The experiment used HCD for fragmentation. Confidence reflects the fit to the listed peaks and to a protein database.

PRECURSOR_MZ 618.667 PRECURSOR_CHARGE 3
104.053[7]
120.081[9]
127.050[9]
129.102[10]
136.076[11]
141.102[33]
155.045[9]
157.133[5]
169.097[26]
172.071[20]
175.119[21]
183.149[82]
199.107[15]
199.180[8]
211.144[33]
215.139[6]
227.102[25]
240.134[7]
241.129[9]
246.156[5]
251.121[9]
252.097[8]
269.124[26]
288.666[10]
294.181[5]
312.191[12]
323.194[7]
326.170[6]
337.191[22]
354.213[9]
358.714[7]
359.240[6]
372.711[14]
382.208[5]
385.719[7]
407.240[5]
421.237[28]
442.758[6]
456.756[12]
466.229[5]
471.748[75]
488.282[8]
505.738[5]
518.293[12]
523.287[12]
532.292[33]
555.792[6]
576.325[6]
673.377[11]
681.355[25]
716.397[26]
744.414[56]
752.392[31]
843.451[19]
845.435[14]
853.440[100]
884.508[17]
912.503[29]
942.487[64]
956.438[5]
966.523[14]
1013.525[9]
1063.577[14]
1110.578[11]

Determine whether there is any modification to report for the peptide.
Negative.

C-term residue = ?
Arginine, written R.

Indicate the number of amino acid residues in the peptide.
A total of 18 residues.

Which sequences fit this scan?
APPRGPPAPAPEVEELAR, 99%

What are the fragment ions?
141.102 = a2, 169.097 = b2, 175.119 = y1, 199.107 = int(PE-CO), 227.102 = int(PE), 240.134 = int(APA), 246.156 = y2, 288.666 = b6^2+, 326.170 = int(PEV), 337.191 = b7^2+, 359.240 = y3, 372.711 = b8^2+, 421.237 = b9^2+, 456.756 = b10^2+, 471.748 = y8^2+, 488.282 = y4, 555.792 = y10^2+, 576.325 = b6, 673.377 = b7, 716.397 = y6, 744.414 = b8, 843.451 = y16^2+, 845.435 = y7, 884.508 = a10, 912.503 = b10, 942.487 = y8, 1013.525 = y9, 1110.578 = y10
Likely also present: GNPITAYTIER, charge 2, m/z 617.83; its peaks: 172.071 = b2, 269.124 = b3, 382.208 = b4, 518.293 = y4, 681.355 = y5, 752.392 = y6, 853.440 = y7, 966.523 = y8, 1063.577 = y9